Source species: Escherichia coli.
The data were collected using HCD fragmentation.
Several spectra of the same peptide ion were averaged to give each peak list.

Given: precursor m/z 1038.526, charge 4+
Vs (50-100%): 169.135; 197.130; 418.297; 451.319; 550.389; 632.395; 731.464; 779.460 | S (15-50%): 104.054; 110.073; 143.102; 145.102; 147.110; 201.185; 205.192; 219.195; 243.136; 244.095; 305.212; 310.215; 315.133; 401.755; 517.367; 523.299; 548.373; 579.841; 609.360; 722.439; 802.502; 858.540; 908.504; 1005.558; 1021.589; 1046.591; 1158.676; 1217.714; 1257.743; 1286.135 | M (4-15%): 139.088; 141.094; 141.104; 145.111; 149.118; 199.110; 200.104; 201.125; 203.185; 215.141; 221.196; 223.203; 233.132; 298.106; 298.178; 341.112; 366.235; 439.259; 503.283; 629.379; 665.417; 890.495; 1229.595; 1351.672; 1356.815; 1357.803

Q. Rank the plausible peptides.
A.
#1 [iTRAQ8plex]-LVDVAQDLVVTEDDC[Carbamidomethyl]GTHEGIMMTPVIEGGDVK[iTRAQ8plex], 99%

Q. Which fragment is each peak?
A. 104.054 is immonium M, 110.073 is immonium H, 169.135 is internal PV-CO, 197.130 is internal PV, 199.110 is internal TP, 200.104 is internal AQ, 201.125 is internal VT, 215.141 is internal IE-CO, 243.136 is internal IE, 244.095 is internal QD, 298.178 is internal TPV, 305.212 is intact tag, 310.215 is internal PVI, 315.133 is internal AQD, 418.297 is b1+, 439.259 is internal PVIE, 451.319 is y1+, 517.367 is b2+, 550.389 is y2+, 609.360 is y9++, 632.395 is b3+, 665.417 is y3+, 722.439 is y4+, 731.464 is b4+, 779.460 is y5+, 802.502 is b5+, 890.495 is y6-H2O+, 908.504 is y6+, 1021.589 is y7+, 1158.676 is b8+, 1217.714 is y9+, 1229.595 is b20++, 1257.743 is b9+, 1286.135 is b21++, 1356.815 is b10+, 1357.803 is b10+ 13C

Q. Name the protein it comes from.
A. DNA-directed RNA polymerase subunit beta' (rpoC, P0A8T7), residues 800 to 832.

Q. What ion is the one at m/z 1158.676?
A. The m/z 1158.676 peak is b8+, meaning the first 8 residues (LVDVAQDL), charge 1+.

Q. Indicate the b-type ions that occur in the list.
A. b1, b2, b3, b4, b5, b8, b9, b10, b20 and b21.

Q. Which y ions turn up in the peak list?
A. y1, y2, y3, y4, y5, y6, y7 and y9.